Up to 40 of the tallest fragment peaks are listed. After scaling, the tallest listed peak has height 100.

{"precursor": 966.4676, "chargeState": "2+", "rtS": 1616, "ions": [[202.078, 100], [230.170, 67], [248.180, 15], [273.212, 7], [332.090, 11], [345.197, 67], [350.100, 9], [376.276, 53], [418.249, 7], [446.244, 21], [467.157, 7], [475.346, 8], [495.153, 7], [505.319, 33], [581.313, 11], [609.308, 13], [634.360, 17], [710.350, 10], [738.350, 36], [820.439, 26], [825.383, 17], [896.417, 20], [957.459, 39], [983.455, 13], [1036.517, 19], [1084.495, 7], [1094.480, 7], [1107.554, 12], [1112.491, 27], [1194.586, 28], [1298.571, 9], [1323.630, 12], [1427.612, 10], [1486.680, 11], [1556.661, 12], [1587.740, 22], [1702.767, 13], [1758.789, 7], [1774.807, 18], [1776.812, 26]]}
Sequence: (tmt)-DTYESASEWEEK(tmt) (confidence 99%)
Formula: C79[13C]8H128N16[15N]2O31; Calculated monoisotopic mass: 1930.9202 Da; Intensity explained: 72%; Cleavages seen: 11 of 11; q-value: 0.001; Observed mass: 1930.921 Da; Stretches of unproven order: none
Ion assignments:
* 376.28 = y(1)
* 505.32 = y(2)
* 634.36 = y(3)
* 820.44 = y(4)
* 1036.52 = y(6)
* 1107.55 = y(7)
* 1194.59 = y(8)
* 1323.63 = y(9)
* 1486.68 = y(10)
* 1587.74 = y(11)
* 345.20 = b(1)
* 446.24 = b(2)
* 609.31 = b(3)
* 738.35 = b(4)
* 825.38 = b(5)
* 896.42 = b(6)
* 983.46 = b(7)
* 1112.49 = b(8)
* 1298.57 = b(9)
* 1427.61 = b(10)
* 1556.66 = b(11)
* 1094.48 = b(8)-H2O
* 418.25 = a(2)
* 581.31 = a(3)
* 1084.50 = a(8)
* 957.46 = precursor-H2O²⁺
* 230.17 = intact tag

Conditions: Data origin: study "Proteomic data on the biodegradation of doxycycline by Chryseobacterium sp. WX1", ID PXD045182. The material is from Chryseobacterium sp. P567. Enzyme used for proteolysis: trypsin. The instrument in this experiment was Orbitrap Exploris 480; ions were fragmented by HCD.